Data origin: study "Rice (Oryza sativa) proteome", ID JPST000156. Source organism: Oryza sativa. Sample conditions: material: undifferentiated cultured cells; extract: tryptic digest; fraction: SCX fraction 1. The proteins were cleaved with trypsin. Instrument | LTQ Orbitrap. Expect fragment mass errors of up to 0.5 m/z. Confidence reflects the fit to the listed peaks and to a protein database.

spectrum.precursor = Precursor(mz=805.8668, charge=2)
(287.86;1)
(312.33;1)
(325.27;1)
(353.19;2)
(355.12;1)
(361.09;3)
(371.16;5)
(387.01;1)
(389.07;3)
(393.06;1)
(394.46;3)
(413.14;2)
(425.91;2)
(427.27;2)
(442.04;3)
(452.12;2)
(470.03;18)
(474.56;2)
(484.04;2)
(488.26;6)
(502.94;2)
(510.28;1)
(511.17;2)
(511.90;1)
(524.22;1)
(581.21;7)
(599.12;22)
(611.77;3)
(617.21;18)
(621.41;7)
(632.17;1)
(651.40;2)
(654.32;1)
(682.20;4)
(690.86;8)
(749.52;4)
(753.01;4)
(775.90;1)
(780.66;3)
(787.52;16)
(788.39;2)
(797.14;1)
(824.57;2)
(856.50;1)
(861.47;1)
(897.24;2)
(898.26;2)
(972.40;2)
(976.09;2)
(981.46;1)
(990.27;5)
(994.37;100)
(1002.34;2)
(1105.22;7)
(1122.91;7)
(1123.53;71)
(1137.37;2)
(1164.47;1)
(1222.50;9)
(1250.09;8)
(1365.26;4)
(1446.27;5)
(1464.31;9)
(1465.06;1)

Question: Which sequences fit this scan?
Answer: DDGTVEPFEM[Oxidation]IDVK (confidence 0.99)

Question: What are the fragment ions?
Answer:
y5	621.41
y8	994.37
y9	1123.53
y10	1222.50
y10++	611.77
y12++	690.86
b4	389.07
b5	488.26
b6	617.21
b9	990.27
b10	1137.37
b12	1365.26
b13	1464.31
b4-H2O	371.16
b5-H2O	470.03
b6-H2O	599.12
b9-H2O	972.40

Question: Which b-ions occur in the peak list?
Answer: b4, b5, b6, b9, b10, b12 and b13.

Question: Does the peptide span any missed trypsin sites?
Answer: There are none.

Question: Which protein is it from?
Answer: Proteasome subunit alpha type-1 (PAF1, P52428), residues 218 to 231.